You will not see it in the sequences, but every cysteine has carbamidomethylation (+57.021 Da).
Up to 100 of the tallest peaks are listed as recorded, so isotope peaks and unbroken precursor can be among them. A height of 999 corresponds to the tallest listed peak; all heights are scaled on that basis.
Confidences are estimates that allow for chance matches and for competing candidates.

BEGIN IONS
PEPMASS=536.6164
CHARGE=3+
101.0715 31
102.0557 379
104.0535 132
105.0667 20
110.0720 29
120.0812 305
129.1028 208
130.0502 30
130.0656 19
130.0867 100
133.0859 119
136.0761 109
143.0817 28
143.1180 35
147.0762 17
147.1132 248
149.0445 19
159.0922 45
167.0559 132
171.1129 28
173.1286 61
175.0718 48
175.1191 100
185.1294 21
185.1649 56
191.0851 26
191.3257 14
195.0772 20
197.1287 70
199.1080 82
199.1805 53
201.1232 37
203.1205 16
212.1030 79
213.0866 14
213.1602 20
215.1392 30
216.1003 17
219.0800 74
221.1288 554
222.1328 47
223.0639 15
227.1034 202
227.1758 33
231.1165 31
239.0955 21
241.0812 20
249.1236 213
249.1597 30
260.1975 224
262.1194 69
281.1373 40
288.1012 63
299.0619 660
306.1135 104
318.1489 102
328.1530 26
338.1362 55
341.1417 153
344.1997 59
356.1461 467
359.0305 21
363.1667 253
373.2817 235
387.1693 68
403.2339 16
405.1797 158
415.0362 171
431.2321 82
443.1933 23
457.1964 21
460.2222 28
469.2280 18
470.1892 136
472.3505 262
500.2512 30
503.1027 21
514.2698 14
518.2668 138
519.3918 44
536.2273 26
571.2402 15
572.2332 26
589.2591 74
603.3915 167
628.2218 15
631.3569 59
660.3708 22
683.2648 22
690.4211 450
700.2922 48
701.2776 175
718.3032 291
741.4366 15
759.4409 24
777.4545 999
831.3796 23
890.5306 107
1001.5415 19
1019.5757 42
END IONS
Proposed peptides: {"TFNPEEISSMVLLK": "99%"}
Modifications: none
Formula: C72H118N16O23S
Precursor error: -0.2 ppm
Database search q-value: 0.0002
Precursor neutral mass: 1606.827 Da
Residues whose order the peaks leave open: T1-F2
Peak identities: imm E 102.0557, imm M 104.0535, imm F 120.0812, y1-H2O 129.1028, y1-NH3 130.0867, int SS-CO 147.0762, y1 147.1132, int IS-CO 173.1286, int SS 175.0718, int VL-CO 185.1649, int SM-CO 191.0851, int PE-CO 199.1080, int LL-CO 199.1805, int IS 201.1232, int NP 212.1030, int VL 213.1602, int SM 219.0800, a2 221.1288, a2 isotope 222.1328, int PE 227.1034, int LL 227.1758, b2-H2O 231.1165, b2 249.1236, y2 260.1975, int FN 262.1194, int SSM-H2O 288.1012, int SSM 306.1135, int SMV 318.1489, int PEE-H2O 338.1362, int MVL 344.1997, int PEE 356.1461, b3 363.1667, y3 373.2817, int SSMV 405.1797, int SMVL 431.2321, b4-NH3 443.1933, b4 460.2222, int PEEI 469.2280, int NPEE 470.1892, y4 472.3505, b5-NH3 572.2332, b5 589.2591, y5 603.3915, y6 690.4211, b6-H2O 700.2922, b6-NH3 701.2776, b6 718.3032, y7-H2O 759.4409, y7 777.4545, b7 831.3796, y8 890.5306, y9 1019.5757

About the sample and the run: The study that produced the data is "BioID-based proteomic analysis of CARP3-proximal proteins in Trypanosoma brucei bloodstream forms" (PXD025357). Sample species: Trypanosoma brucei. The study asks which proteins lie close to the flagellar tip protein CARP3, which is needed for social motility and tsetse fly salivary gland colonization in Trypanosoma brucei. Experimental condition: material: cells; time: bloodstream form. The digest was prepared with trypsin. Measurements were performed with Q Exactive as the instrument. The peak lists were processed by MaxQuant, which moves fragments of known charge to their 1+ m/z.